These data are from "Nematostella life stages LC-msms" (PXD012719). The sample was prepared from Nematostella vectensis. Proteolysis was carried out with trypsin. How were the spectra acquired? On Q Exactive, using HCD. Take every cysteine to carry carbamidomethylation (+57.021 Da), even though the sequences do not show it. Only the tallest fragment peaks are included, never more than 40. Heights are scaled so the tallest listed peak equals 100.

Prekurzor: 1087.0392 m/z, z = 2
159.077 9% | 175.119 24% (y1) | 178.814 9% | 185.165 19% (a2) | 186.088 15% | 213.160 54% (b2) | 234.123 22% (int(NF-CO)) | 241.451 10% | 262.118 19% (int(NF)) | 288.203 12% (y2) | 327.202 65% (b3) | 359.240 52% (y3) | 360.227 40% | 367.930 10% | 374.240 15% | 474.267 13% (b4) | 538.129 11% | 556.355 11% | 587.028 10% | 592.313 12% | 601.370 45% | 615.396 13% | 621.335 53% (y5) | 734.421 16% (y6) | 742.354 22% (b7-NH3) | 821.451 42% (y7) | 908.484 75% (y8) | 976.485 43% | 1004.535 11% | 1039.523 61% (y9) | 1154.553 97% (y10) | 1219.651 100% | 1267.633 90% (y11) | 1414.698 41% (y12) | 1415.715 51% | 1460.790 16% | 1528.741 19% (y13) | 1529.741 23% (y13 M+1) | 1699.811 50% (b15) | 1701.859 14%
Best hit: IVNFGNNFLDMSSIFDALR, 0.99
Elemental formula: C98H149N25O29S
Calculated mass: 2172.0674 Da
Precursor error: -1.6 ppm
Intensity explained: 66%
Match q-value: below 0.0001
Protein match: Fibronectin type-III domain-containing protein (NEMVEDRAFT_v1g242265, A7S1W3)
Position in protein: 910-928
Species: Nematostella vectensis
Neutral mass: 2172.064 Da